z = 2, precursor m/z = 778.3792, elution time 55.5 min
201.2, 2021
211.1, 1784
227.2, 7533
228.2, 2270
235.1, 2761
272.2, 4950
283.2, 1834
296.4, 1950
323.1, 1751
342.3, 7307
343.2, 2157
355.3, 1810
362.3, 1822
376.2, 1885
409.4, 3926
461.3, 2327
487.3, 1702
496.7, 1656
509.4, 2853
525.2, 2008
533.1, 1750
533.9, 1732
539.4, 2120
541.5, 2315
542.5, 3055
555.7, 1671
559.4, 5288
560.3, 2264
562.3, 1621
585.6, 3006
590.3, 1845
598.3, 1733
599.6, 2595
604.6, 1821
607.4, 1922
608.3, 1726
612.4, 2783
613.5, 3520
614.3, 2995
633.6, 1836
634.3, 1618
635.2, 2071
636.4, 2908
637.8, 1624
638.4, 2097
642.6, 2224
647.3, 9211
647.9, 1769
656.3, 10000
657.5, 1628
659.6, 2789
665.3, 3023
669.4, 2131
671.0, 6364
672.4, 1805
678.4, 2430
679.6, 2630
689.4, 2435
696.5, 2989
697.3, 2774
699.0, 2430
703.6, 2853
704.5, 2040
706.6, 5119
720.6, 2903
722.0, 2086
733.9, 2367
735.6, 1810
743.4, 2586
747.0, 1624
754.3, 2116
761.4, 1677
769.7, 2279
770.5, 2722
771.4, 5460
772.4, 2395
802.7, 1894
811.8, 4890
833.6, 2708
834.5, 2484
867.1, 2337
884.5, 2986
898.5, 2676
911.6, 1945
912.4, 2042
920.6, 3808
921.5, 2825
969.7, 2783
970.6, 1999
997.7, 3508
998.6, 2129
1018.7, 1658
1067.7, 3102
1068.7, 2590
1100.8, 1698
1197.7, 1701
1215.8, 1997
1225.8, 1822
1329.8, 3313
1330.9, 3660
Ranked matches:
1. ILDFFSHHPESLN: high, 99%
PTMs: none
Calculated monoisotopic mass: 1554.7467 Da
Mass error: -1.8 ppm
Matched intensity: 22%
Bonds covered: 8 of 12
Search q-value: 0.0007
Measured neutral mass: 1554.744 Da
Residues the ladder does not order: P9-N13
Annotated peaks: 227.2 b2+ | 342.3 b3+ | 559.4 y5+ | 560.3 y5+ 13C | 636.4 b5+ | 665.3 y11++ | 696.5 y6+ | 722.0 y12++ | 769.7 parent-H2O++ | 833.6 y7+ | 920.6 y8+ | 921.5 y8+ 13C | 997.7 b8+ | 998.6 b8+ 13C | 1067.7 y9+ | 1068.7 y9+ 13C | 1197.7 y10-NH3+ | 1329.8 y11+

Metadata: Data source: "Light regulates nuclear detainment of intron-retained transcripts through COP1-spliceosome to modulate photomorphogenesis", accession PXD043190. The sample was prepared from Arabidopsis thaliana. Conditions of this sample: genotype: DCS4 overexpression (Flag tag); treatment: immunoprecipitation bait DCS4 (Flag tag). Digested with trypsin. Precursors were fragmented using HCD; instrument: Orbitrap Fusion. Fragment m/z values are accurate only to about 0.5.